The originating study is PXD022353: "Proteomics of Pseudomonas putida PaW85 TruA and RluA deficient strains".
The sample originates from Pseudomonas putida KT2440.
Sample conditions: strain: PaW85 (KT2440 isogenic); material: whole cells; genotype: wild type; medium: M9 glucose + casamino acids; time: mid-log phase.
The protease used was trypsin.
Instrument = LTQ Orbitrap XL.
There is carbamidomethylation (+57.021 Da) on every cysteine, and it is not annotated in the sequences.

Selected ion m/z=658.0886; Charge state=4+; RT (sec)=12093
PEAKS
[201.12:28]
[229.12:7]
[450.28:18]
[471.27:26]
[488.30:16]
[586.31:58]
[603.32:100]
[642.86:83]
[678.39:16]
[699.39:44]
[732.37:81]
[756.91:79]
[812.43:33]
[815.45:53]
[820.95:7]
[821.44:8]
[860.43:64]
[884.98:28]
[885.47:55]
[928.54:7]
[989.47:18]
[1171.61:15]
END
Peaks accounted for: 201.12 -> int(DL-CO) | 229.12 -> int(DL) | 450.28 -> y3 | 471.27 -> b4-NH3 | 488.30 -> b4 | 586.31 -> y9++ | 603.32 -> b5 | 642.86 -> y10++ | 678.39 -> y5 | 699.39 -> y11++ | 732.37 -> b6 | 756.91 -> y12++ | 812.43 -> y13-NH3++ | 815.45 -> y6 | 820.95 -> y13++ | 821.44 -> y13++ iso1 | 860.43 -> b7 | 885.47 -> y14++ | 928.54 -> y7 | 989.47 -> b8 | 1171.61 -> y9
Peptide call: LRFADEQEQDLLNELHLDFKR, 99%
Chemical formula: C116H181N33O37; Calculated mass: 2628.3296 Da; Explained intensity: 97%; Cleavages seen: 13 of 20; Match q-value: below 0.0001; Protein match: Carboxy-S-adenosyl-L-methionine synthase (cmoA, Q88MX7); Residues: 171-191; Precursor neutral mass: 2628.325 Da; Order taken from the database: L1-A4, N13-E14, L17-D18, F19-R21